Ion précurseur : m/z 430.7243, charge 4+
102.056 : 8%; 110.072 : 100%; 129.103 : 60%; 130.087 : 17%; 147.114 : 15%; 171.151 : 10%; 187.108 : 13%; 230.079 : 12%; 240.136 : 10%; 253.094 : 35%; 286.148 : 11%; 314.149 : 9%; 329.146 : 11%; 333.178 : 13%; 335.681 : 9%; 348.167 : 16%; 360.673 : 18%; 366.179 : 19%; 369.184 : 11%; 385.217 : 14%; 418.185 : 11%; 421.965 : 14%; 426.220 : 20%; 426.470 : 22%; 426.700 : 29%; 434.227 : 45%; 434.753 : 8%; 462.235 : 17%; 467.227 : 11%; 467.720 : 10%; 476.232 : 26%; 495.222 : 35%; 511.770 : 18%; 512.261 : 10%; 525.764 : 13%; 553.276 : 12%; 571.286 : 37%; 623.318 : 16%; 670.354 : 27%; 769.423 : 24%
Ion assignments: [(147.11, "y1"), (333.18, "y3"), (434.23, "y4"), (571.29, "y5"), (286.15, "y5^2+"), (670.35, "y6"), (335.68, "y6^2+"), (769.42, "y7"), (385.22, "y7^2+"), (434.75, "y8^2+"), (253.09, "b2"), (366.18, "b3"), (495.22, "b4"), (623.32, "b5"), (369.18, "b6^2+"), (426.70, "b7^2+"), (476.23, "b8^2+"), (525.76, "b9^2+"), (129.10, "y1-H2O"), (130.09, "y1-NH3"), (553.28, "y5-H2O"), (348.17, "b3-H2O"), (360.67, "b6-NH3^2+"), (418.19, "b7-NH3^2+"), (467.23, "b8-H2O^2+"), (467.72, "b8-NH3^2+"), (426.22, "prec-H2O^4+"), (426.47, "prec-NH3^4+"), (230.08, "internal-ND"), (329.15, "internal-NDV"), (102.06, "imm. E"), (110.07, "imm. H")]
Candidate peptides:
1) HDLEKNDVVVHTGEK | almost certain
Modified residues: none
Theoretical neutral mass: 1718.8588 Da
Error: +5.4 ppm
Measured neutral mass: 1718.868 Da

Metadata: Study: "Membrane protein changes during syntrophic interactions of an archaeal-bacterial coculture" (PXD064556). Species listed for the study: Nitratidesulfovibrio vulgaris str. Hildenborough and Methanococcus maripaludis S2. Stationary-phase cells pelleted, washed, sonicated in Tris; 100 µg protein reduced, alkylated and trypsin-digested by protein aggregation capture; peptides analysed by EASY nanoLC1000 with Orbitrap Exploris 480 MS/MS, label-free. Cleavage enzyme: trypsin. Recorded with HCD fragmentation (instrument: Orbitrap Exploris 480).